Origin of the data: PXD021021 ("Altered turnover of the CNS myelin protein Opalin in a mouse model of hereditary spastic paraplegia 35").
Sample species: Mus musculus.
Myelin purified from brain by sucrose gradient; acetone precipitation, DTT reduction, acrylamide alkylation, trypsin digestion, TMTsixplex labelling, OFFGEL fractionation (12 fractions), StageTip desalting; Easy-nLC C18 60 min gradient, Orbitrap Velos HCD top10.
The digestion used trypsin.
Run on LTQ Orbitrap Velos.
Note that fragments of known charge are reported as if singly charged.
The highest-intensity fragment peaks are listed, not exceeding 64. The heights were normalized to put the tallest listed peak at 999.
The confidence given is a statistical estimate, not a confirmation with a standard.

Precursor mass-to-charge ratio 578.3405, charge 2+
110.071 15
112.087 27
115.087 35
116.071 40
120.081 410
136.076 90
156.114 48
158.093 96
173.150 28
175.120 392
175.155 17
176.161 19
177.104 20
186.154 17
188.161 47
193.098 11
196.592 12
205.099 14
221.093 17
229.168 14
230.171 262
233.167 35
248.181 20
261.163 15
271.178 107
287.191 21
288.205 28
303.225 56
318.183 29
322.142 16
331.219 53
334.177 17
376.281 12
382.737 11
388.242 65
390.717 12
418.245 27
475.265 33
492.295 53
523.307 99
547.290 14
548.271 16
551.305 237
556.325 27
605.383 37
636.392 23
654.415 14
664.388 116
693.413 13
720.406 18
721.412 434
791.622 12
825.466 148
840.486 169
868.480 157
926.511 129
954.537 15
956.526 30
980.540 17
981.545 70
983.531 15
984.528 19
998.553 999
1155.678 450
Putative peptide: (tmt)-TGYLGFLR
Assignment confidence: almost certain
Runners-up: none
PTMs: a TMT 6/10/11-plex tag on the N-terminus
Elemental formula: C52[13C]4H87N12[15N]O13
Matched intensity: 68%
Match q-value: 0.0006
Residues the ladder does not order: none
Peak identities:
* 112.087 = imm R-NH3
* 120.081 = imm F
* 136.076 = imm Y
* 158.093 = y1-NH3
* 175.120 = y1
* 177.104 = internal GF-CO
* 193.098 = internal GY-CO
* 205.099 = internal GF
* 221.093 = internal GY
* 230.171 = tag ion
* 233.167 = internal FL-CO
* 261.163 = internal FL
* 271.178 = y2-NH3
* 288.205 = y2
* 303.225 = a1
* 318.183 = internal LGF
* 331.219 = b1
* 334.177 = internal GYL
* 388.242 = b2
* 418.245 = y3-NH3
* 475.265 = y4-NH3
* 492.295 = y4
* 523.307 = a3
* 551.305 = b3
* 605.383 = y5
* 636.392 = a4
* 664.388 = b4
* 693.413 = a5
* 721.412 = b5
* 825.466 = y7
* 840.486 = a6
* 868.480 = b6
* 1155.678 = p